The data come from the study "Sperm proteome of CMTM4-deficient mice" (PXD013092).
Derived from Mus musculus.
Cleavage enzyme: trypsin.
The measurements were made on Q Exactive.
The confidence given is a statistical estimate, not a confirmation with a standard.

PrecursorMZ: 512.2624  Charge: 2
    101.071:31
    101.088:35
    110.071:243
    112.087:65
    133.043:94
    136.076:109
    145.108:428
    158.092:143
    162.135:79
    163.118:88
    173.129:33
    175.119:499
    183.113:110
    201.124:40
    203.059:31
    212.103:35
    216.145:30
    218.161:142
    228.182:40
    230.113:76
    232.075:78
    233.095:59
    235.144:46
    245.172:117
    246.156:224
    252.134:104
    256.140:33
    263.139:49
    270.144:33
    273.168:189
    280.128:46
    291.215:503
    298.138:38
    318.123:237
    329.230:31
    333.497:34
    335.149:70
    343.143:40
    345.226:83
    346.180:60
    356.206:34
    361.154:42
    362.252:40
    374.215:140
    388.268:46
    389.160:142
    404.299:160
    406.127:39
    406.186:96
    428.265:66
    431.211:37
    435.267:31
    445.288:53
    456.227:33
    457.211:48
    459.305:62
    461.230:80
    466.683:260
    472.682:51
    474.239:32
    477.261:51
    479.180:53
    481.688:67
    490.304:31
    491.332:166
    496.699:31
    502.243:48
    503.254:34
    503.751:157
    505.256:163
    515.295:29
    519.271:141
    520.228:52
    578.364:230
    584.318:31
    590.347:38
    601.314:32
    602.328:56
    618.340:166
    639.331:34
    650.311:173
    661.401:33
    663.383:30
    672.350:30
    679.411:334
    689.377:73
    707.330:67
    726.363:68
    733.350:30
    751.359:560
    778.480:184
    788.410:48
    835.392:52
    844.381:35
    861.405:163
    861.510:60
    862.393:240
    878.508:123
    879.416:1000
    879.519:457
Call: (+144.10)-QTMLAC(+57.02)R
Estimated probability: 0.99
Modifications: an iTRAQ 4-plex tag on the N-terminus and carbamidomethylation on C6; Elemental formula: C38[13C]3H74N13[15N]O12S2; Calculated monoisotopic mass: 1022.5123 Da; Mass error: -2.0 ppm; Share of listed intensity explained: 36%; Protein match: Tektin-5 (Tekt5, G5E8A8); Position in protein: 393-399; Precursor neutral mass: 1022.510 Da; Residues whose order the peaks leave open: none
Fragment matches: 101.071 imm Q; 112.087 imm R-17; 133.043 imm C(cam); 145.108 intact tag; 158.092 y1-17; 175.119 y1; 245.172 a1; 273.168 b1; 318.123 y2-17; 335.149 y2; 346.180 TML internal; 356.206 b2-18; 374.215 b2; 389.160 y3-17; 406.186 y3; 477.261 a3; 502.243 y4-17; 503.254 p-18^2; 503.751 p-17^2; 505.256 b3; 519.271 y4; 590.347 a4; 601.314 b4-17; 618.340 b4; 650.311 y5; 672.350 b5-17; 689.377 b5; 733.350 y6-18; 751.359 y6